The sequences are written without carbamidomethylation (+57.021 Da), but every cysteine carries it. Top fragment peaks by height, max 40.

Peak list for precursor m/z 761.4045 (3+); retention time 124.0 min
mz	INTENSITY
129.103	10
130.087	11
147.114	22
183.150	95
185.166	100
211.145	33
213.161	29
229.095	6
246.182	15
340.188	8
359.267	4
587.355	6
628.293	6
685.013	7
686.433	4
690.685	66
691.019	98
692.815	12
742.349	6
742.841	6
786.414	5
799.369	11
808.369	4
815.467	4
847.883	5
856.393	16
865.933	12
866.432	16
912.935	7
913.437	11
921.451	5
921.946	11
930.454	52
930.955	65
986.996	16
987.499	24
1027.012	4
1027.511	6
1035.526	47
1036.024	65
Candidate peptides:
- VIPIQCNIRN(deam)EEEVNNLVK (toss-up, 40%)
- VIPIQ(deam)CNIRNEEEVNNLVK (long shot, 30%)
- VIPIQCN(deam)IRNEEEVNNLVK (long shot, 25%)
Source protein: Peroxisomal trans-2-enoyl-CoA reductase (PECR, Q9BY49)
Residues: 74-92
Protein's organism: Homo sapiens
Peak labels, assuming the first:
y1-H2O+ 129.103
y1-NH3+ 130.087
y1+ 147.114
a2+ 185.166
b2+ 213.161
y2+ 246.182
y3+ 359.267
y5+ 587.355
y17+++ 690.685
y17+++ 13C 691.019
y13++ 786.414
y7+ 815.467
y14++ 866.432
y15-H2O++ 921.451
y15-NH3++ 921.946
y15++ 930.454
y15++ 13C 930.955
y16++ 986.996
y16++ 13C 987.499
y17-NH3++ 1027.012
y17-NH3++ 13C 1027.511
y17++ 1035.526
y17++ 13C 1036.024

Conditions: The origin of the sample is Homo sapiens. Conditions of this sample: method: Q Exactive, LC-MS/MS. The protease used was trypsin. The fragmentation method was HCD.